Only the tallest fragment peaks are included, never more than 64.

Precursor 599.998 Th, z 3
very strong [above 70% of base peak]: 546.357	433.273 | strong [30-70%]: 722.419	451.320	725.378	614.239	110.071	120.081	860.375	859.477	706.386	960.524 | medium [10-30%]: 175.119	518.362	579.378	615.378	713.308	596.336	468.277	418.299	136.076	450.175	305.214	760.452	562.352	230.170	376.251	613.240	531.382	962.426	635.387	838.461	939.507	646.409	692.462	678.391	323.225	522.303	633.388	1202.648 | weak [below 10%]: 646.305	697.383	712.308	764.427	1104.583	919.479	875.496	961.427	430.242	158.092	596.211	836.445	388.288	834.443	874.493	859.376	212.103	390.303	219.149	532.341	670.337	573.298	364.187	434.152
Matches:
1) [TMTpro]-YQEITHSIYLAR	almost certain, 99%
Explained intensity: 34%
Bonds covered: 9 of 11
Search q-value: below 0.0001
From protein: Tyrosine-protein kinase BAZ1B (Baz1b, Q9Z277)
Position in protein: 1025-1036
Peak identities: y1 175.12, y4 522.30, y5 635.39, y6 722.42, y7 859.48, y7++ 430.24, y8 960.52, y10 1202.65, b1 468.28, b2 596.34, b3 725.38, b4 838.46, b5 939.51, y1-NH3 158.09, b7-H2O++ 573.30, a3 697.38, int SIY 364.19, H immonium 110.07, Y immonium 136.08, whole tag 305.21
Likely interfering peptide: [TMTpro]-LLDGGNTEIQK[TMTpro], 3+, precursor 599.35. Ions: y1 451.32, b2 531.38, y2 579.38, b3 646.41, y3 692.46, b5 760.45, b6 874.49, b8 1104.58

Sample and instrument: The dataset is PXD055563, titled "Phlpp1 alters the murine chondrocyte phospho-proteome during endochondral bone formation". Sample organism: Mus musculus. The protein sample was treated with trypsin for digestion. Run on Orbitrap Fusion Lumos.